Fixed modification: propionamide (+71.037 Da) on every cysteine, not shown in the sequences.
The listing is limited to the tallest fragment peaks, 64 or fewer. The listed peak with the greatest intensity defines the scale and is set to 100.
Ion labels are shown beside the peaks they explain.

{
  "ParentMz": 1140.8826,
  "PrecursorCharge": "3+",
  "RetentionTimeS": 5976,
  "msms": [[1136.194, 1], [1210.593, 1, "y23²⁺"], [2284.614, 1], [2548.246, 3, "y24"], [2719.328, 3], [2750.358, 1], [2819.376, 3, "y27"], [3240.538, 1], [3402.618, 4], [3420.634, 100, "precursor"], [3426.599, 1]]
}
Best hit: LADQCTGLQGFLVFHSFGGGTGSGFTSLLM[+15.9949]ER
Chance of being right: 0.60
Lower-ranked matches: GMNEALEKQLQELEDKQNADISAM[+15.9949]QDTINK [0.05]
Precursor neutral mass: 3419.626 Da

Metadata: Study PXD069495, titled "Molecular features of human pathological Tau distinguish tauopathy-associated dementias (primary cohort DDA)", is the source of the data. Sample organism: Homo sapiens. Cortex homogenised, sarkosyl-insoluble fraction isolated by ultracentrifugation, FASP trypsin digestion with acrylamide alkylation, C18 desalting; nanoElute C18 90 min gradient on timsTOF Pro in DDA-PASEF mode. The sample: material: cerebral cortex; clinical group: Alzheimer disease; extract: sarkosyl-insoluble fraction. The protease here was trypsin. Tandem mass spectra were obtained on timsTOF Pro.